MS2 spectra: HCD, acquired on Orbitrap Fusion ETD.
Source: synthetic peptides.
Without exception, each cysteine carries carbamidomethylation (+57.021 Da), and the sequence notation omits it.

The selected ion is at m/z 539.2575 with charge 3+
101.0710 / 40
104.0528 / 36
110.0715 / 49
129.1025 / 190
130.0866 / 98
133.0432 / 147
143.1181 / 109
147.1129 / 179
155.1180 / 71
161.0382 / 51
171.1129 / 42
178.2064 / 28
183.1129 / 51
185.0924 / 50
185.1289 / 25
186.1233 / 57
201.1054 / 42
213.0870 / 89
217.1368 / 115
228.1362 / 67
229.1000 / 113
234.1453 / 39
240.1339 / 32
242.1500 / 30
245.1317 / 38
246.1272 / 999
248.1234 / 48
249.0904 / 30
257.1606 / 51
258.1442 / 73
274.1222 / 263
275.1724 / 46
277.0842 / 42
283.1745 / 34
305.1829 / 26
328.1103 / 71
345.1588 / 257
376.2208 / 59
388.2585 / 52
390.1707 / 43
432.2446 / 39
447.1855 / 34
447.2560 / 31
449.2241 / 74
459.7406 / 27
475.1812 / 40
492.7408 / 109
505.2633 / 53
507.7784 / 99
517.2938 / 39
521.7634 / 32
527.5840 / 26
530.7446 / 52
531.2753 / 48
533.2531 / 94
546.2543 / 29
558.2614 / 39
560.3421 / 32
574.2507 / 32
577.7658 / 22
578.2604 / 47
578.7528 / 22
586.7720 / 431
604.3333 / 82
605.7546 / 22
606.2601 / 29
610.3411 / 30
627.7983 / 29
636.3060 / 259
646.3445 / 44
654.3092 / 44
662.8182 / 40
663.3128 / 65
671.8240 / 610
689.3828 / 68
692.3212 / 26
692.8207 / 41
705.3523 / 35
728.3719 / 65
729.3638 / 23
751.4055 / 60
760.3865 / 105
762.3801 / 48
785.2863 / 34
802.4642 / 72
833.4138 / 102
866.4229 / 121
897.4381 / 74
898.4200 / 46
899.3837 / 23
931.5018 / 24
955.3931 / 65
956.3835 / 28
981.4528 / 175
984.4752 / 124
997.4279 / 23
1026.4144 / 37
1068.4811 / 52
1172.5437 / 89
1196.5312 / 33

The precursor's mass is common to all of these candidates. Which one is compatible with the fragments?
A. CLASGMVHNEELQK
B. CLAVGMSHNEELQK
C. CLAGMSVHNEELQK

Choice B (CLAVGMSHNEELQK). b and y ions that find a matching peak: 13 for A, 18 for B and 13 for C.

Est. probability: 0.99
Labelled peaks: {"101.0710": "imm Q", "104.0528": "imm M", "110.0715": "imm H", "129.1025": "y1-H2O", "130.0866": "y1-NH3", "133.0432": "a1", "143.1181": "internal-AV-CO", "147.1129": "y1", "171.1129": "internal-AV", "185.1289": "internal-LA", "228.1362": "internal-AVG", "242.1500": "internal-LQ", "246.1272": "a2", "257.1606": "y2-H2O", "258.1442": "y2-NH3", "274.1222": "b2", "275.1724": "y2", "345.1588": "b3", "388.2585": "y3", "449.2241": "y7^2+", "492.7408": "y8^2+", "517.2938": "y4", "533.2531": "prec-H2O^3+", "558.2614": "y9^2+", "577.7658": "y10-H2O^2+", "578.2604": "y10-NH3^2+", "578.7528": "y10-NH3^2+ isotope", "586.7720": "y10^2+", "605.7546": "b11-H2O^2+", "606.2601": "b11-H2O^2+ isotope", "627.7983": "y11-NH3^2+", "636.3060": "y11^2+", "646.3445": "y5", "662.8182": "y12-H2O^2+", "663.3128": "y12-NH3^2+", "671.8240": "y12^2+", "728.3719": "y13^2+", "760.3865": "y6", "897.4381": "y7", "984.4752": "y8", "1172.5437": "y10"}